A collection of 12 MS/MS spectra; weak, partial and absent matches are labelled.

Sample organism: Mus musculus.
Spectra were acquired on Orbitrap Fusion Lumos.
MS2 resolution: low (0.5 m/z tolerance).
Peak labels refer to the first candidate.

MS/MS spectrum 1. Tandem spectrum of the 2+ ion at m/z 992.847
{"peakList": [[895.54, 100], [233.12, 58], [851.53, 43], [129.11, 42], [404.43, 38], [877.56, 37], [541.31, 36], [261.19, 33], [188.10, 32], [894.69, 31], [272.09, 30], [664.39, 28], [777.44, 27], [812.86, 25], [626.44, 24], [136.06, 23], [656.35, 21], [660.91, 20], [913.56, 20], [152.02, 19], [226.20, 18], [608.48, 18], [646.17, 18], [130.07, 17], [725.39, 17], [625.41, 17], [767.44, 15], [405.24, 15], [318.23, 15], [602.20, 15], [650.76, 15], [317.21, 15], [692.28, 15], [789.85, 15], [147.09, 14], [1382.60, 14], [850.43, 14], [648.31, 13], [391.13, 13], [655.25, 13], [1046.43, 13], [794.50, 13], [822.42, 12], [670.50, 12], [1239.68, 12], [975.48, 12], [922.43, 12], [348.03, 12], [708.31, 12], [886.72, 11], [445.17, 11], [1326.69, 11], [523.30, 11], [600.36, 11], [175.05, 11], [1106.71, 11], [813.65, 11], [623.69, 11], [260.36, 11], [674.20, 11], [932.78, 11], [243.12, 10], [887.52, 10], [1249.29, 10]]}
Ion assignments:
147.09 y1
260.36 y2
317.21 y3
404.43 y4
541.31 y5
656.35 y6
660.91 y11 2+
261.19 b2
348.03 b3
129.11 y1-H2O
523.30 y5-H2O
725.39 y7-H3PO4
445.17 b4-H2O
233.12 a2
243.12 b2-H2O or y2-NH3
Ranking:
  MESDSDS[+79.9663]DKSS[+79.9663]DHSGLK, 0.30
  MESDSDSDKS[+79.9663]S[+79.9663]DHSGLK, 0.25
  MESDSDS[+79.9663]DKS[+79.9663]SDHSGLK, 0.20
  MESDS[+79.9663]DSDKSS[+79.9663]DHSGLK, 0.10
  anything else, 0.15
Localization is not certain.
Species: Mus musculus

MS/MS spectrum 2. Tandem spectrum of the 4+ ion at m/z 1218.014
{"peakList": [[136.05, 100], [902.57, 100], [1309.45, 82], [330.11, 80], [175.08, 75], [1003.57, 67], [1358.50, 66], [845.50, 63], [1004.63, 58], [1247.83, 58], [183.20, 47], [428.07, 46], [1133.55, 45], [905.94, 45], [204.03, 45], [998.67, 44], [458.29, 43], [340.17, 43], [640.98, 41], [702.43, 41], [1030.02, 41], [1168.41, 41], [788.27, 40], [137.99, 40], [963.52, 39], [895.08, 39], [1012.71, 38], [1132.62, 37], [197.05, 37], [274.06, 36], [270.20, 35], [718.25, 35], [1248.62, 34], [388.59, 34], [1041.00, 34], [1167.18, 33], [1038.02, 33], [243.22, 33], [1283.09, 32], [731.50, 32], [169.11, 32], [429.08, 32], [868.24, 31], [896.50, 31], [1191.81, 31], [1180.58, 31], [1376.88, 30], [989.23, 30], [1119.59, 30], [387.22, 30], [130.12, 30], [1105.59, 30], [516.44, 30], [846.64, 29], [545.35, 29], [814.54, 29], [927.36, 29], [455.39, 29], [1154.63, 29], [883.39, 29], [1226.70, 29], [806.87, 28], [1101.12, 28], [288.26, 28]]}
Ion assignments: nothing assigned
Ranking: unidentified

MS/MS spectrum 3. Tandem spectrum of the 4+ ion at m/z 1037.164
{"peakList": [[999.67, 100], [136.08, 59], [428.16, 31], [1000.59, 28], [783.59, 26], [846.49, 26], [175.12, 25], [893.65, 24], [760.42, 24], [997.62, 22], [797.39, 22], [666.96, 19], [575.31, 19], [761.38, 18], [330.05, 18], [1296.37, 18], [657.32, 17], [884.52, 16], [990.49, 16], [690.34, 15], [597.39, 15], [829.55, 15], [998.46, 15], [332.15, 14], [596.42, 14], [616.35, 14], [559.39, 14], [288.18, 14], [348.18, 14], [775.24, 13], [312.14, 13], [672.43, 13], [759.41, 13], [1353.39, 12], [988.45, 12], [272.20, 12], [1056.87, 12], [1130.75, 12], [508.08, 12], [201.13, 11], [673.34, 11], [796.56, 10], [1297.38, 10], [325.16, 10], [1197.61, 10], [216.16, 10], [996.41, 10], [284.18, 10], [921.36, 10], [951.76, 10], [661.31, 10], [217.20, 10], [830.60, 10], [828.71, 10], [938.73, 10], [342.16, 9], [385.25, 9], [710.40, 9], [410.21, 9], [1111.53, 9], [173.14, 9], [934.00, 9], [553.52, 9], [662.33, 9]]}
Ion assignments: nothing assigned
Ranking: unidentified

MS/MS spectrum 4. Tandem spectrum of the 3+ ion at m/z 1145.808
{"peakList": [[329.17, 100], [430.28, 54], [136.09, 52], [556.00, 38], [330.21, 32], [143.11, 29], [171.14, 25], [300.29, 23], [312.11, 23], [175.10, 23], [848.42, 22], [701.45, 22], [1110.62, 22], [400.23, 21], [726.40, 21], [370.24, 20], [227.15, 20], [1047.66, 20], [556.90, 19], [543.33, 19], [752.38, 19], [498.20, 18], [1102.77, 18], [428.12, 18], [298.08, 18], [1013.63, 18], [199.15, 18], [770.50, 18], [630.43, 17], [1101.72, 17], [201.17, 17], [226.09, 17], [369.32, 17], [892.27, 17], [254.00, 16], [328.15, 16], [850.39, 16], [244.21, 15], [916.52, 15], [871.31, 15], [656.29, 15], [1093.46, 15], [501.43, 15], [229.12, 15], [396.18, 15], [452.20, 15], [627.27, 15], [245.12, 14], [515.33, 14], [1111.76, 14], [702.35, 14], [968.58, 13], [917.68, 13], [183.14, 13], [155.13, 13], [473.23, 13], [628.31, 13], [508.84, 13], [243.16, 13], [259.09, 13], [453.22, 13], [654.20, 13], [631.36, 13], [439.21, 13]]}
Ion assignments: nothing assigned
Ranking: unassigned

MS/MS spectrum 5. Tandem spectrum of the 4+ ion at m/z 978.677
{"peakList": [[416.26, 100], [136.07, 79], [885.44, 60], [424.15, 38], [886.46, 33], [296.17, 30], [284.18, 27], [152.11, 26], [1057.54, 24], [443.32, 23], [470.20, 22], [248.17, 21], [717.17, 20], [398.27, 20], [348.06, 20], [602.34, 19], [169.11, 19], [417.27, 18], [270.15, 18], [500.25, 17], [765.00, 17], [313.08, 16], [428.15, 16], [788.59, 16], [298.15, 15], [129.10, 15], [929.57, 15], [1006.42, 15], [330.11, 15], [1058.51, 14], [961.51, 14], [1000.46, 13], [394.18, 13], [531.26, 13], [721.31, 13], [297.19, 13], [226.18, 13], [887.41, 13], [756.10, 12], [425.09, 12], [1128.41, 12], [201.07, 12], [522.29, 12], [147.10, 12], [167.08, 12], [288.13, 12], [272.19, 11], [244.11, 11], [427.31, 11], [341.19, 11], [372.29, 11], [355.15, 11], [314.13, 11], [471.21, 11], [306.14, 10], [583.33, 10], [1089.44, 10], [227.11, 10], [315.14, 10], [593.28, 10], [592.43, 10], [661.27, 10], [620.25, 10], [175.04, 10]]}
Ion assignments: nothing assigned
Ranking: no reliable match

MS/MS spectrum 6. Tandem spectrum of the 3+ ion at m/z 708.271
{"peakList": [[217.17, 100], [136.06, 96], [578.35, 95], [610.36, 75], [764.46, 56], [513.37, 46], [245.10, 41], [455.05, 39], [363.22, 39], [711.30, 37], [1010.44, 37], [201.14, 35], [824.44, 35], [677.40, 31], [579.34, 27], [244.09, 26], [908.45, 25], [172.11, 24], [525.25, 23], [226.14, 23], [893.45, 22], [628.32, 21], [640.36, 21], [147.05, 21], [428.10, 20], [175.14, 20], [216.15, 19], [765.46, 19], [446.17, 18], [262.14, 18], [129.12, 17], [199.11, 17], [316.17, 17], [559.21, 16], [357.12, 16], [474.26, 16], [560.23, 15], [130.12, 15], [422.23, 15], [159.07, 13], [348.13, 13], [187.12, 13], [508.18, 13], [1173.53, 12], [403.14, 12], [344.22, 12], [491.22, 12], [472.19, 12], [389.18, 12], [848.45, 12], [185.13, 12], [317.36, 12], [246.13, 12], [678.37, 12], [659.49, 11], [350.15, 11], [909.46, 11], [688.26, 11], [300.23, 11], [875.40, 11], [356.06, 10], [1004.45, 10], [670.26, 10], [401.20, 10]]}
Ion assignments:
147.05 y1
262.14 y2
363.22 y3
491.22 y4
578.35 y5
677.40 y6
764.46 y7
893.45 y8
245.10 b2
316.17 b3
129.12 y1-H2O
474.26 y4-NH3
875.40 y8-H2O
1004.45 y9-H2O
217.17 a2
579.34 y5 M+1
678.37 y6 M+1
765.46 y7 M+1
Ranking:
  MLAESDDS[+79.9663]GDEESVSQTDK, 0.50
  MLAES[+79.9663]DDSGDEESVSQTDK, 0.45
Localization is not certain.
Species: Mus musculus

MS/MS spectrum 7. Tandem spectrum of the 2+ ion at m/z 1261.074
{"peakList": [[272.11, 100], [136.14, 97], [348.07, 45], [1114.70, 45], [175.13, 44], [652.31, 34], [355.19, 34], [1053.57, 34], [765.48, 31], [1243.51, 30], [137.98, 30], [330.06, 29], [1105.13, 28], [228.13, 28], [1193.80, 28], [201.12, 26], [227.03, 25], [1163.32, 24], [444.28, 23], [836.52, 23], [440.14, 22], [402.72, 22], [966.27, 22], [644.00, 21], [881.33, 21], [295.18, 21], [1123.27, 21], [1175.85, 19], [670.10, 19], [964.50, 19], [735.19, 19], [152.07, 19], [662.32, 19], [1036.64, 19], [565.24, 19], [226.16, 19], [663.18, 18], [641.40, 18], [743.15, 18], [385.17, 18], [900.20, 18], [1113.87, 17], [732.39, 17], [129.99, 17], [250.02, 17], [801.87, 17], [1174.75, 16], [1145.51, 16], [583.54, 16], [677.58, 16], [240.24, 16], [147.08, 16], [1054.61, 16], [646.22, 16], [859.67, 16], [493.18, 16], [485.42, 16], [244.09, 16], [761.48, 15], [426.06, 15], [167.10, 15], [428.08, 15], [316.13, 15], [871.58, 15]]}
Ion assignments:
175.13 y1
272.11 y2
1145.51 y9
228.13 b2
428.08 b4
743.15 b7
871.58 b8
355.19 y3-H3PO4
565.24 y5-H3PO4
646.22 y5-NH3
652.31 y6-H3PO4
732.39 y6-H2O
765.48 y7-H3PO4
1053.57 b10-H3PO4
1054.61 b10-H3PO4 M+1
Ranking:
  VQSLEGEKLS[+79.9663]PKS[+79.9663]DISPLT[+79.9663]PR, 0.80
  VQSLEGEKLS[+79.9663]PKSDIS[+79.9663]PLT[+79.9663]PR, 0.10
  VQSLEGEKLS[+79.9663]PKS[+79.9663]DIS[+79.9663]PLTPR, 0.05
Localization is not certain.
Species: Mus musculus

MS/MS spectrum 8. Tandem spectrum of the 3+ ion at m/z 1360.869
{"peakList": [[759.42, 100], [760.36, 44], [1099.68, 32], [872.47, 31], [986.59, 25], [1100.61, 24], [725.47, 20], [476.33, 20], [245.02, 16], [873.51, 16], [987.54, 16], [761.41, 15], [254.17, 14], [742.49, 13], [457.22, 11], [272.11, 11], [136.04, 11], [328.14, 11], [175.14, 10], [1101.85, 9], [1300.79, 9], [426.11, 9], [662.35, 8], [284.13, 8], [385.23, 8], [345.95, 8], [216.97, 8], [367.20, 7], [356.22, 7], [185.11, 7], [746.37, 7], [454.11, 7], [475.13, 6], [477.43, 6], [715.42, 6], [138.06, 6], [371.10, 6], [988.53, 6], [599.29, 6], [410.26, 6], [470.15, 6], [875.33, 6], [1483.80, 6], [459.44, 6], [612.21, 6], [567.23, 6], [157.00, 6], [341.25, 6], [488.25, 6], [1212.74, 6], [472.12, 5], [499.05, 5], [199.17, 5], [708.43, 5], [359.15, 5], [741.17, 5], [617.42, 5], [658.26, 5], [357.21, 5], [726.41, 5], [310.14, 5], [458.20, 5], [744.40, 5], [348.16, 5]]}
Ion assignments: nothing assigned
Ranking: unidentified

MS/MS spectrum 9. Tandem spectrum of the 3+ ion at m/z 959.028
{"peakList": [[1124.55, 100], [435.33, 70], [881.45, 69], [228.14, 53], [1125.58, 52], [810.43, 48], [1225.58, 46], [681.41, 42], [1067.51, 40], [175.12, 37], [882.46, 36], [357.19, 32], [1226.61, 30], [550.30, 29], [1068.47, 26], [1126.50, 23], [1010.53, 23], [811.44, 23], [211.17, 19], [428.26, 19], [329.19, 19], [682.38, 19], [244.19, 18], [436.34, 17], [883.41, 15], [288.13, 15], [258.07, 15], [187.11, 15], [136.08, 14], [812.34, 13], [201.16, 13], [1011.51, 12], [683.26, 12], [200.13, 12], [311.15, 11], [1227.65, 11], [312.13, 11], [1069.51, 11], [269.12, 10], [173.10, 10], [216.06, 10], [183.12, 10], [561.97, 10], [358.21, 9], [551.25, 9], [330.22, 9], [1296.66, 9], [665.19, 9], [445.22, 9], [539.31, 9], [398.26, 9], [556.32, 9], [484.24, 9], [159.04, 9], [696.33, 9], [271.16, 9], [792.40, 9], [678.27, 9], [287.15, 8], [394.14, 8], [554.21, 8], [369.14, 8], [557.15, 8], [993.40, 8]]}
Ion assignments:
175.12 y1
288.13 y2
435.33 y3
550.30 y4
681.41 y5
810.43 y6
881.45 y7
1010.53 y8
1067.51 y9
1124.55 y10
1225.58 y11
1296.66 y12
228.14 b2
357.19 b3
428.26 b4
556.32 b5
271.16 y2-NH3
792.40 y6-H2O
993.40 y8-NH3
211.17 b2-NH3
539.31 b5-NH3
200.13 a2
329.19 a3
358.21 b3 M+1
436.34 y3 M+1
551.25 y4 M+1
682.38 y5 M+1
811.44 y6 M+1
882.46 y7 M+1
1011.51 y8 M+1
1068.47 y9 M+1
1125.58 y10 M+1
1226.61 y11 M+1
Ranking:
  VQEAQDS[+79.9663]DS[+79.9663]DTEGGATGGEAEMDFLR, 0.35
  VQEAQDS[+79.9663]DSDT[+79.9663]EGGATGGEAEMDFLR, 0.30
  VQEAQDSDS[+79.9663]DT[+79.9663]EGGATGGEAEMDFLR, 0.30
Localization is not certain.
Species: Mus musculus

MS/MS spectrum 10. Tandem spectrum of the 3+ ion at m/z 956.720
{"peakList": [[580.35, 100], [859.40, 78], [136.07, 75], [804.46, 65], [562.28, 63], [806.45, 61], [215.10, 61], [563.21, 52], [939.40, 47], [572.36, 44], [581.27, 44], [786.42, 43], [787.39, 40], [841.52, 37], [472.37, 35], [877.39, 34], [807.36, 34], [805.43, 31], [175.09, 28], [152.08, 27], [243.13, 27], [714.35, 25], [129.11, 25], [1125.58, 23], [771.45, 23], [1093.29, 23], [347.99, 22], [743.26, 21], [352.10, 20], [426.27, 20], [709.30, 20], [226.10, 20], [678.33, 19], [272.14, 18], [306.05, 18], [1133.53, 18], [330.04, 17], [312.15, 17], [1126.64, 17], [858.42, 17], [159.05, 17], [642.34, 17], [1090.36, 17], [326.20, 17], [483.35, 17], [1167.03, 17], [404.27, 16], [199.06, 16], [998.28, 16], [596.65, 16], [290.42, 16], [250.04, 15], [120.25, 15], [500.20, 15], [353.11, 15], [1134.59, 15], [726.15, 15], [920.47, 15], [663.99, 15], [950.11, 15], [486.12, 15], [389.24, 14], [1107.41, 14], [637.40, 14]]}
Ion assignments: nothing assigned
Ranking: unidentified

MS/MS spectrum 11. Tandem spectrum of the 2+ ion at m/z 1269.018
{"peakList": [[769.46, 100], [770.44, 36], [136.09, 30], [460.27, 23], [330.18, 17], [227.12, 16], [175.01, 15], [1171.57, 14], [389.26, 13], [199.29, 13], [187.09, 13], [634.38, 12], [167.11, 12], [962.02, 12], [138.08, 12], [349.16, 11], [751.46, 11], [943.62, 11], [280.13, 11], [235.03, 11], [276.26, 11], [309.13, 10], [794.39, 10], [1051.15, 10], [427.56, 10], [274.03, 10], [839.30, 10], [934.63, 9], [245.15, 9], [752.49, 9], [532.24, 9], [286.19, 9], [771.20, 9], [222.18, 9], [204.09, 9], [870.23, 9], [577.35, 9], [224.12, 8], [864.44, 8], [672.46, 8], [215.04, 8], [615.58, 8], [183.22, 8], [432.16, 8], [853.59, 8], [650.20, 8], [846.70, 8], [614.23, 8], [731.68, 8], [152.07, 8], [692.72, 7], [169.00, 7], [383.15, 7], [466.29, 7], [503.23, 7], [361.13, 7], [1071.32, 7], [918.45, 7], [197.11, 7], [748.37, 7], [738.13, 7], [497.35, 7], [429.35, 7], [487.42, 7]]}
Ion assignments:
175.01 y1
276.26 y2
389.26 y3
460.27 y4
672.46 y6
769.46 y7
215.04 b2
286.19 b3
634.38 b5
751.46 y7-H2O
853.59 y8-NH3
197.11 b2-H2O
187.09 a2
770.44 y7 M+1
Ranking:
  DVAT[+79.9663]S[+79.9663]PIS[+79.9663]PTENNTTPPDALTR, 0.15
  DVATS[+79.9663]PIS[+79.9663]PTENNT[+79.9663]TPPDALTR, 0.15
  DVATS[+79.9663]PIS[+79.9663]PTENNTT[+79.9663]PPDALTR, 0.15
  DVATS[+79.9663]PIS[+79.9663]PT[+79.9663]ENNTTPPDALTR, 0.10
  anything else, 0.45
Localization is not certain.

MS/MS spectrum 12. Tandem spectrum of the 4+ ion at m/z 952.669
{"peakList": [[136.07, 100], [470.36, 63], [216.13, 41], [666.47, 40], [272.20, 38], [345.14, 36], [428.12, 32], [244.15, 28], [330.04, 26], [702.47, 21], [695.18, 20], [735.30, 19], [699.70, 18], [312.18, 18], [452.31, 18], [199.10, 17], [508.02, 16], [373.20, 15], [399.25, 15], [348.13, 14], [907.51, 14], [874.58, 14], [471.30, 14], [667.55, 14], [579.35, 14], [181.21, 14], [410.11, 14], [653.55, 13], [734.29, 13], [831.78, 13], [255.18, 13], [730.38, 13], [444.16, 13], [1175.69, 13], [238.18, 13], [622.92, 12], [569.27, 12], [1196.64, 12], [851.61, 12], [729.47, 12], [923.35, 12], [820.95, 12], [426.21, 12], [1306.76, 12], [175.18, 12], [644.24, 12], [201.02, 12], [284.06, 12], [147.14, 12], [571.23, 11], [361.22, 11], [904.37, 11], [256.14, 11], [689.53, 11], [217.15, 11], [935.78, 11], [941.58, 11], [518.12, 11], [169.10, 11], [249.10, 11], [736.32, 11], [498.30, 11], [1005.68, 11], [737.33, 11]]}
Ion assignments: nothing assigned
Ranking: none found